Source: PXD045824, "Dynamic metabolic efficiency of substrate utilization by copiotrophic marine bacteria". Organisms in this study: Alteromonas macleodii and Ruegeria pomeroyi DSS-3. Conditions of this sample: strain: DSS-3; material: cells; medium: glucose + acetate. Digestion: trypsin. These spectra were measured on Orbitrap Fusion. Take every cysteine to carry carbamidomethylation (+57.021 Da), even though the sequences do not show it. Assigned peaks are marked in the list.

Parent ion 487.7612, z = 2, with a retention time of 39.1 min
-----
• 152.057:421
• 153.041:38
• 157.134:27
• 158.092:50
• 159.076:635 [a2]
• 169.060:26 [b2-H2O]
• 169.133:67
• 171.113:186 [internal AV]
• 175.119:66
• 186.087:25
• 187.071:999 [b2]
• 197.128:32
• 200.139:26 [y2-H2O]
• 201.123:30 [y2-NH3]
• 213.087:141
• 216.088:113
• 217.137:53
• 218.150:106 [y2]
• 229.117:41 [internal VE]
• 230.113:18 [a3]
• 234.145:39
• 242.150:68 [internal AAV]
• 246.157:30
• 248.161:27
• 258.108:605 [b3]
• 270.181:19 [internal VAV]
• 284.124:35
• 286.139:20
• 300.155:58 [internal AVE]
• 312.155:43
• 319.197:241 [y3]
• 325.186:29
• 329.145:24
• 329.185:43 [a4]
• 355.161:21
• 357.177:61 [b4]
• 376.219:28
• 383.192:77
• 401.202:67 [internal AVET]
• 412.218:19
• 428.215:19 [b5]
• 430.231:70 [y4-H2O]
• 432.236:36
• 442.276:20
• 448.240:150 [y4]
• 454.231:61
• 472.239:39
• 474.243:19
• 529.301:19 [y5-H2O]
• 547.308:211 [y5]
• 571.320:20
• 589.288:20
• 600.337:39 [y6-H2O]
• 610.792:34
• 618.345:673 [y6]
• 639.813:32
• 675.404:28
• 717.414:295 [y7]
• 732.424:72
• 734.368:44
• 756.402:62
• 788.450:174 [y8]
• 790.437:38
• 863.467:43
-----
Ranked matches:
* DAAVAVETAK (99%)
Chemical formula: C41H71N11O16
Calculated monoisotopic mass: 973.5080 Da
Backbone bonds with an ion: 7 of 9
Protein match: Corrinoid methyltransferase protein, putative (SPO2160, Q5LRG8)
Residues: 211-220
Organism: Ruegeria pomeroyi
Observed mass: 973.508 Da